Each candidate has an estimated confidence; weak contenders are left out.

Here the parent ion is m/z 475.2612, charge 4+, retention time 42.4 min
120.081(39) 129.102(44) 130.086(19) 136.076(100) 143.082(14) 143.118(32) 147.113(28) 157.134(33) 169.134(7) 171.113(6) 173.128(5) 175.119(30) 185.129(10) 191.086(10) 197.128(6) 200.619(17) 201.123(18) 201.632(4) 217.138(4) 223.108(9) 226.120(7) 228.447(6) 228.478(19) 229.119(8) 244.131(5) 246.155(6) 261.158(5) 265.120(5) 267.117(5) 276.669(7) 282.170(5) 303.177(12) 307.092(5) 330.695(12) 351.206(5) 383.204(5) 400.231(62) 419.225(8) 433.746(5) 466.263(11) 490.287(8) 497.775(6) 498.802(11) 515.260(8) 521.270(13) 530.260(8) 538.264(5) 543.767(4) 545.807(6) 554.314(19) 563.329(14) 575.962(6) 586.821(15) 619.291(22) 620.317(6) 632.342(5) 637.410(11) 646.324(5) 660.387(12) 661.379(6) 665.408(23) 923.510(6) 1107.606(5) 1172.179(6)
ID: LANKDRPALQLYDPGAR - 0.99
PTMs: none; Mass error: -0.7 ppm; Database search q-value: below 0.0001; Source protein: Regulator of nonsense transcripts 3A (UPF3A, Q9H1J1); Taxon: Homo sapiens; Neutral mass: 1897.016 Da
Peak assignments: Y immonium = 136.076, y4 = 400.231, a2 = 157.134, y1 = 175.119, b10++ = 554.314, y4++ = 200.619, y3 = 303.177, b2 = 185.129, y5 = 515.260, b9++ = 490.287, internal PGA = 226.120, b10-NH3++ = 545.807, y2 = 246.155, y4-NH3 = 383.204, b8++ = 433.746

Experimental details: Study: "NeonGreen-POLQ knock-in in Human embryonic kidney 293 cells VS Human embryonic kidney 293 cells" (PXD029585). The sample was sourced from Homo sapiens. Conditions of this sample: strain: HEK-293T; material: nuclear extract; extract: mNeonGreen-Trap immunoprecipitation. Proteolysis: trypsin. Recorded with HCD fragmentation (instrument: Orbitrap Exploris 480).